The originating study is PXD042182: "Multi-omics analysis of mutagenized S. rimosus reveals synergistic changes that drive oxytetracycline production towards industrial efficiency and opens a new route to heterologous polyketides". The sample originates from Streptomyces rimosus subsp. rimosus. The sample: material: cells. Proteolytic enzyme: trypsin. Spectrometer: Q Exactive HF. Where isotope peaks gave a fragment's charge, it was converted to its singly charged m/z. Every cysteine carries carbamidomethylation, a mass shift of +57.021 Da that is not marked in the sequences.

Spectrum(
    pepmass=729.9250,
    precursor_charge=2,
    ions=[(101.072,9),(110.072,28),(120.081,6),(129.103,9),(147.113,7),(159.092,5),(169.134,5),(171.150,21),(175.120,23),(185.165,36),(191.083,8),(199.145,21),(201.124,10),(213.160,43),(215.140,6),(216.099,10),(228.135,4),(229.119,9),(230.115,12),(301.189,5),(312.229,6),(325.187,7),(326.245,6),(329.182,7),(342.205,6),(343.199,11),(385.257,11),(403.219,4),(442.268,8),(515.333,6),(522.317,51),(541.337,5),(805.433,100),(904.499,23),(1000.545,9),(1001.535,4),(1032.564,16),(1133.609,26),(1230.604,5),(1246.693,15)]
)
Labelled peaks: y1 at 175.120, y3 at 385.257, y4 at 522.317, y7 at 805.433, y7²⁺ at 403.219, y8 at 904.499, y9 at 1032.564, y10 at 1133.609, y11 at 1246.693, b2 at 213.160, b3 at 326.245, a2 at 185.165, internal LT at 215.140, internal QV at 228.135, internal TQ at 230.115, internal QVP at 325.187, internal TQV at 329.182, internal LTQ at 343.199, internal VLTQ at 442.268, imm. Q at 101.072, imm. H at 110.072
Sequence: IVLTQVPADHPLR [0.99]
PTMs: none
Calculated mass: 1457.8354 Da
Intensity explained: 74%
Protein match: Glyoxalase-like domain protein (SRIMR7_34690, A0ABY3ZAF8)
Organism: Streptomyces rimosus